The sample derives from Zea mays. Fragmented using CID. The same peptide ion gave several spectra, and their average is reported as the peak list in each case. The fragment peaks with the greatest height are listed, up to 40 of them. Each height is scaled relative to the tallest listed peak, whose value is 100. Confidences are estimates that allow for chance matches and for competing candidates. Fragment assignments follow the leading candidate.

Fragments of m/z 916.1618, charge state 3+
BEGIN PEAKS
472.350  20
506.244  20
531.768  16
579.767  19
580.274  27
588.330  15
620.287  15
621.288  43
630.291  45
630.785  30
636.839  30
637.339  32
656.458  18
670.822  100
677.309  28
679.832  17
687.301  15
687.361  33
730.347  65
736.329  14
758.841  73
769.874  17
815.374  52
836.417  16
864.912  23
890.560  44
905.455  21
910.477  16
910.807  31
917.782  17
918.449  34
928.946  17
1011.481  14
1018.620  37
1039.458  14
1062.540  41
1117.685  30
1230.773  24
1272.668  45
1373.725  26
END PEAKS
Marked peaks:
y4 472.350
y6 656.458
y8 890.560
y9 1018.620
y10 1117.685
y11 1230.773
b10 1011.481
b10 2+ 506.244
b12 2+ 620.287
b13 2+ 677.309
b14 2+ 758.841
b15 2+ 815.374
b16 2+ 864.912
b17 2+ 928.946
parent-NH3 3+ 910.477
parent 2+ 1373.725
parent-NH3 3+ isotope 910.807
Assignment: LVGC(+57.02)RPEGAANNNYLVQYALALVLK
How sure: high, 90%